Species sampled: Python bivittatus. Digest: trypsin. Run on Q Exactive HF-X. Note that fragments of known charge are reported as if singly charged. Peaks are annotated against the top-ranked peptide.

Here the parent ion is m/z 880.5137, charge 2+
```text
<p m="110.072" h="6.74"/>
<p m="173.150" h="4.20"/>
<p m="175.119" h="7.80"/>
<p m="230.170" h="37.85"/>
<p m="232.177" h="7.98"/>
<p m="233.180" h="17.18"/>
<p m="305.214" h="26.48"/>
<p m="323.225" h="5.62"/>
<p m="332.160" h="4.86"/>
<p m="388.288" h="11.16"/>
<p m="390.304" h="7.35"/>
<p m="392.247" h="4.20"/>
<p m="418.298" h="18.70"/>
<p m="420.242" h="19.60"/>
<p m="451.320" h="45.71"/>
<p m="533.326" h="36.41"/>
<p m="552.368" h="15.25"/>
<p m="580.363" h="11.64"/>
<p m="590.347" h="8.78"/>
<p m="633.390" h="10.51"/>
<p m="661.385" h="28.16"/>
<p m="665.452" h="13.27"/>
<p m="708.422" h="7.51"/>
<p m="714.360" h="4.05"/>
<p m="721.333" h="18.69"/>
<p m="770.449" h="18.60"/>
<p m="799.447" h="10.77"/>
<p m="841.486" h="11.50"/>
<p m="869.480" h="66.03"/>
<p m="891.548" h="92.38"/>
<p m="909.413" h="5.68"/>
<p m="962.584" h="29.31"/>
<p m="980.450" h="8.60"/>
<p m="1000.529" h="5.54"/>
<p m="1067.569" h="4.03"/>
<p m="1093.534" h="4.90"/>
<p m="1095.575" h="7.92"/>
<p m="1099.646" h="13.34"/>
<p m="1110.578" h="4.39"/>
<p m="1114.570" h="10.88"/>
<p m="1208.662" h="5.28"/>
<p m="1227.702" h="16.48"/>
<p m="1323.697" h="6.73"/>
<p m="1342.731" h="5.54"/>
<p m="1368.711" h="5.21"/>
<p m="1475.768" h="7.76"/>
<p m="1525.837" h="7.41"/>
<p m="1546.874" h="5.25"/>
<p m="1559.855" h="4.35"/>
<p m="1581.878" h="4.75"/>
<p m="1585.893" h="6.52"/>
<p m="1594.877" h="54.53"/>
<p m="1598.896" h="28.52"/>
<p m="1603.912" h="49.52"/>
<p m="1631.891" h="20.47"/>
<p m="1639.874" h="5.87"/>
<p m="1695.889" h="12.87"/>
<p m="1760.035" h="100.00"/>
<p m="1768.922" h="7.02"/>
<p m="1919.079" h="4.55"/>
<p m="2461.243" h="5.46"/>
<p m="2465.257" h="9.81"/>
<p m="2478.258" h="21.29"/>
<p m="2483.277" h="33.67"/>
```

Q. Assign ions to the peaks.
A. 451.320 (y1 +K(+304.21)) | 552.368 (y2 +T) | 665.452 (y3 +L) | 891.548 (y5 +PE) | 962.584 (y6 +A) | 1099.646 (y7 +H) | 1227.702 (y9 +GA) | 1342.731 (y10 +D) | 418.298 (b1 +(+304.21)-L) | 533.326 (b2 +D) | 590.347 (b3 +G) | 661.385 (b4 +A) | 869.480 (b6 +HA) | 1095.575 (b8 +PE) | 1208.662 (b9 +L) | 390.304 (a1) | 633.390 (a4) | 841.486 (a6) | 110.072 (imm(H)) | 305.214 (tag ion)

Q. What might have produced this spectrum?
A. (+304.21)-LDGAHAPELTK(+304.21)
Est. probability: 0.99